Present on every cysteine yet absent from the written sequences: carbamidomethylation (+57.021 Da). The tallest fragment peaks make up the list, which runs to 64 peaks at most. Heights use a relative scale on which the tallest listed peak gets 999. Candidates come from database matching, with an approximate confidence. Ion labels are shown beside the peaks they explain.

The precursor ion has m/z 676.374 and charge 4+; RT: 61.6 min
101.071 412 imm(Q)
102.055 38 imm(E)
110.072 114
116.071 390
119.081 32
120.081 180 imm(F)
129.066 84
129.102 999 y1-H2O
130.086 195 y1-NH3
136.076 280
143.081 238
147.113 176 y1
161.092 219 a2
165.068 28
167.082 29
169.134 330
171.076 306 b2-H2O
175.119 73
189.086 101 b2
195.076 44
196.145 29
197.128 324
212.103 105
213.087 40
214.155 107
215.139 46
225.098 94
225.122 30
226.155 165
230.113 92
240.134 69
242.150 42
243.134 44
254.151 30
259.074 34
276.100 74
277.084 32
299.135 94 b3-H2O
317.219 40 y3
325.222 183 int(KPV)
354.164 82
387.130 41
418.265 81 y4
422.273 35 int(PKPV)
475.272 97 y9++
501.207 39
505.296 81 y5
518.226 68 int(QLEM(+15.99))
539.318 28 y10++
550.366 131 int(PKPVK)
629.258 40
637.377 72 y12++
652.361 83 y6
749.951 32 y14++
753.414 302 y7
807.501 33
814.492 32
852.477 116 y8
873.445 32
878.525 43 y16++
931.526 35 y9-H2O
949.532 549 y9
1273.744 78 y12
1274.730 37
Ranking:
#1 STQLEM(+15.99)QLEKPKPVKPVTFSTGIK (prob. 99%)
Modified residues: oxidation on M6
Chemical formula: C121H204N30O37S
Theoretical neutral mass: 2701.4724 Da
Share of listed intensity explained: 59%
Protein match: CDK-activating kinase assembly factor MAT1 (MNAT1, P51948)
Species: Homo sapiens
Observed mass: 2701.467 Da
Stretches of unproven order: S1-T2, Q3-L8, E9-K10, P11-K12, P13-V14, G22-I23

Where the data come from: Sample species: Homo sapiens. Experimental condition: strain: HUVEC (primary human umbilical vein endothelial cells); material: endothelial cells; treatment: interleukin 1-beta; extract: nuclear protein fraction; method: label-free DDA, Q Exactive. The protein sample was treated with trypsin for digestion. Fragmentation mode: HCD.